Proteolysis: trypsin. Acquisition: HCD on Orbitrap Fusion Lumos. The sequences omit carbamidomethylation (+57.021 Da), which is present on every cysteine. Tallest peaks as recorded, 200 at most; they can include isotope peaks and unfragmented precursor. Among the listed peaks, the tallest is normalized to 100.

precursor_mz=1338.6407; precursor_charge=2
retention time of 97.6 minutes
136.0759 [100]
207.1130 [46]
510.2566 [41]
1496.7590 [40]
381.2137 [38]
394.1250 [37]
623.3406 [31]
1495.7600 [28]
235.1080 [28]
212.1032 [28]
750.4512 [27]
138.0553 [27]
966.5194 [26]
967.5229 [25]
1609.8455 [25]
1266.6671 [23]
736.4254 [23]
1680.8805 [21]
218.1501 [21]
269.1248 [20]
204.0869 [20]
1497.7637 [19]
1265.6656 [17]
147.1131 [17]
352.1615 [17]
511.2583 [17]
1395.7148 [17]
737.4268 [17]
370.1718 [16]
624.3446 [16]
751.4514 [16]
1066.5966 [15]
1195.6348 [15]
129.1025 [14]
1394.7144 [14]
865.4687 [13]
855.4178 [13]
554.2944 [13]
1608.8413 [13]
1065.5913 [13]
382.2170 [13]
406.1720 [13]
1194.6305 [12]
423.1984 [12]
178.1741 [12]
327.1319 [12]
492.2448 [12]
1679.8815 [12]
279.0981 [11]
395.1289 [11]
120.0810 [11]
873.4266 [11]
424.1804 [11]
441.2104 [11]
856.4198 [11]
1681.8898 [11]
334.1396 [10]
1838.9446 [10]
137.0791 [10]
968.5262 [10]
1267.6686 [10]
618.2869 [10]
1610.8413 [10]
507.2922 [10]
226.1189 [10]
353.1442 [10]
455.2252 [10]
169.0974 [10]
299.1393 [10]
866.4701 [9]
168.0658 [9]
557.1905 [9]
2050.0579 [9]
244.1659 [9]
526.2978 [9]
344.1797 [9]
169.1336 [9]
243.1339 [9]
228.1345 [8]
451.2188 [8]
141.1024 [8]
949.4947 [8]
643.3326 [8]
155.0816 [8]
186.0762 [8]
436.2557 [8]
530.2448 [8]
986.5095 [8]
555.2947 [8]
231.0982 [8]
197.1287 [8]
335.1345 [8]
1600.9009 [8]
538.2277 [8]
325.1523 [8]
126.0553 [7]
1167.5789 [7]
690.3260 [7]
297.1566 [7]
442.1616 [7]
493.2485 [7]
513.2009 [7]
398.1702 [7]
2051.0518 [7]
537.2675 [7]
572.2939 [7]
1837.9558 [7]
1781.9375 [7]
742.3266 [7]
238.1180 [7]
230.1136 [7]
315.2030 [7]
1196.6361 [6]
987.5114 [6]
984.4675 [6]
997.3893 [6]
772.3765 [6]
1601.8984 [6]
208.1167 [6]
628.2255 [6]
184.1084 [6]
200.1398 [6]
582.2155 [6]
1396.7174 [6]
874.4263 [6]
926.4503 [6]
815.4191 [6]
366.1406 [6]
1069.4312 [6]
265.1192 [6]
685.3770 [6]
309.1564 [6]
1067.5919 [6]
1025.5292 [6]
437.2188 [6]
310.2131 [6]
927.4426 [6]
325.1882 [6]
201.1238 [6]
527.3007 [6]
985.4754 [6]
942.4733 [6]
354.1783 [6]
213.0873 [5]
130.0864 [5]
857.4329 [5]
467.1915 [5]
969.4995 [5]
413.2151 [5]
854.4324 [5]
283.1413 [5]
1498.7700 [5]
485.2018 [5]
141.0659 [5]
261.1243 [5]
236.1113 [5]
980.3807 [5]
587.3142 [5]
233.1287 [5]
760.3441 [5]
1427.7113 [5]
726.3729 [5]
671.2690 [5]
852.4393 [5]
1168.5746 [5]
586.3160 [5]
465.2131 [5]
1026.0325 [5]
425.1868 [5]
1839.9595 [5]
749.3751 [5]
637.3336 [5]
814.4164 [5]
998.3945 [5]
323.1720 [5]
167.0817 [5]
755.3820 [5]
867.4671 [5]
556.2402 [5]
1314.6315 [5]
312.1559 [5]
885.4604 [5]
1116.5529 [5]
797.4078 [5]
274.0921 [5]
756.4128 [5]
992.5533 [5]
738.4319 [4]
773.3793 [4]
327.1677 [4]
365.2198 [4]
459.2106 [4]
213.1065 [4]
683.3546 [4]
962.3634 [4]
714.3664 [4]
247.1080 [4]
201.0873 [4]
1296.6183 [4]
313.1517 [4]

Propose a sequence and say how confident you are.
1. AYYDDPNGTALTQ[+0.9840]AEVTELIEYAK | 0.99

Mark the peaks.
  147.1131 y1
  218.1501 y2
  381.2137 y3
  510.2566 y4
  623.3406 y5
  736.4254 y6
  865.4687 y7
  966.5194 y8
  1065.5913 y9
  1194.6305 y10
  1265.6656 y11
  1394.7144 y12
  1495.7600 y13
  1608.8413 y14
  1679.8815 y15
  1837.9558 y17
  235.1080 b2
  398.1702 b3
  513.2009 b4
  628.2255 b5
  997.3893 b9
  129.1025 y1-H2O
  130.0864 y1-NH3
  200.1398 y2-H2O
  201.1238 y2-NH3
  492.2448 y4-H2O
  949.4947 y8-NH3
  207.1130 a2
  485.2018 a4
  212.1032 internal GTA-H2O
  230.1136 internal GTA
  269.1248 internal PNG
  327.1319 internal DPN
  344.1797 internal LTQ[+0.9840]
  370.1718 internal PNGT
  394.1250 internal YDD
  441.2104 internal PNGTA
  442.1616 internal YYD
  459.2106 internal EVTE
  554.2944 internal PNGTAL
  557.1905 internal YYDD
  136.0759 Y immonium
  137.0791 Y immonium M+1
  208.1167 a2 M+1
  213.1065 internal GTA-H2O M+1
  236.1113 b2 M+1
  382.2170 y3 M+1
  395.1289 internal YDD M+1
  493.2485 y4-H2O M+1
  511.2583 y4 M+1
  555.2947 internal PNGTAL M+1
  624.3446 y5 M+1
  737.4268 y6 M+1
  738.4319 y6 M+2
  866.4701 y7 M+1
  867.4671 y7 M+2
  967.5229 y8 M+1
  968.5262 y8 M+2
  998.3945 b9 M+1
  1066.5966 y9 M+1
  1067.5919 y9 M+2
  1195.6348 y10 M+1
  1196.6361 y10 M+2
  1266.6671 y11 M+1
  1267.6686 y11 M+2
  1395.7148 y12 M+1
  1396.7174 y12 M+2
  1496.7590 y13 M+1
  1497.7637 y13 M+2
  1498.7700 y13 M+3
  1680.8805 y15 M+1
  1681.8898 y15 M+2
  1838.9446 y17 M+1
  1839.9595 y17 M+2

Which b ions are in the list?
b2, b3, b4, b5 and b9.

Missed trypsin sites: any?
Zero.

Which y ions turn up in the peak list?
y1, y2, y3, y4, y5, y6, y7, y8, y9, y10, y11, y12, y13, y14, y15 and y17.

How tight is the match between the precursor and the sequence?
Referenced to the computed m/z of 1338.6318, the error is +6.7 ppm.